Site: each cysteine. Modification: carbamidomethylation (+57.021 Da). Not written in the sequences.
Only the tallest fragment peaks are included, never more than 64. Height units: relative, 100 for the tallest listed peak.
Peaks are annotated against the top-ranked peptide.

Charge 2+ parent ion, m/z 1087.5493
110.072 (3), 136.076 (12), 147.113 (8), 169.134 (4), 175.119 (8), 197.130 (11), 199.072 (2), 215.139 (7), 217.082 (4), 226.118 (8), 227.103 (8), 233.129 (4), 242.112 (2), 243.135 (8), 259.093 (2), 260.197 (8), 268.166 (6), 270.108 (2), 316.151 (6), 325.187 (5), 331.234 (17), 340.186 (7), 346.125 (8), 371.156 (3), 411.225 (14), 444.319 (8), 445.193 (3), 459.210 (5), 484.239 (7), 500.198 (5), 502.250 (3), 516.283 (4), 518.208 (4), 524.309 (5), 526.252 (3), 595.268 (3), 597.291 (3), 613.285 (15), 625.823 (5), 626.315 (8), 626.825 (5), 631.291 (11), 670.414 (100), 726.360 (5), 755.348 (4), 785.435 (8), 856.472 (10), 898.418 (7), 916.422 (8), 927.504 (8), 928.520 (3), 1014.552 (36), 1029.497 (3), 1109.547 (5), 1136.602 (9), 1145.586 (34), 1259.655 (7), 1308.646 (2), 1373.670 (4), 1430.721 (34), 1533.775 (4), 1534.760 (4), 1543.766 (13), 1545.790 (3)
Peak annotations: 147.11 y1 +K, 260.20 y2 +I, 331.23 y3 +A, 444.32 y4 +L, 670.41 y6 +PE, 785.44 y7 +D, 856.47 y8 +A, 927.50 y9 +A, 1014.55 y10 +S, 1145.59 y11 +M, 1430.72 y14 +GDL, 215.14 b2 +LT, 502.25 b5 +ASE, 631.29 b6 +E, 916.42 b9 +LGD, 1029.50 b10 +L, 197.13 b2-H2O, 268.17 b3-H2O, 484.24 b5-H2O, 613.29 b6-H2O, 726.36 b7-H2O, 898.42 b9-H2O, 199.07 int. SE-H2O, 217.08 int. SE, 227.10 int. PE, 243.14 int. EL, 259.09 int. EE, 340.19 int. PEL, 346.13 int. SEE, 411.23 int. PELA, 459.21 int. SEEL, 524.31 int. PELAI
Hits:
1. LTASEELGDLMSAADPELAIK	near certain
Theoretical neutral mass: 2173.0824 Da; Error: +0.7 ppm; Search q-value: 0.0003; Protein match: Clathrin heavy chain (Tb10.70.0830, Q38B01); Residues: 459-479; Residues whose order the peaks leave open: L1-T2, A3-E5, G8-D9, P16-E17

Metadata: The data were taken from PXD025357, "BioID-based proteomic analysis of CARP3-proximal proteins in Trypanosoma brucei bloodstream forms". The biological source of the sample is Trypanosoma brucei. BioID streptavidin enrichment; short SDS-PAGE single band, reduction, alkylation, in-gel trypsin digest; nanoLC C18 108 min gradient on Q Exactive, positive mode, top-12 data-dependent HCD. Sample conditions: material: cells; time: bloodstream form. Digest: trypsin. What were the spectra measured on? Q Exactive. Fragments with a clear isotope pattern were recalculated as singly charged ions.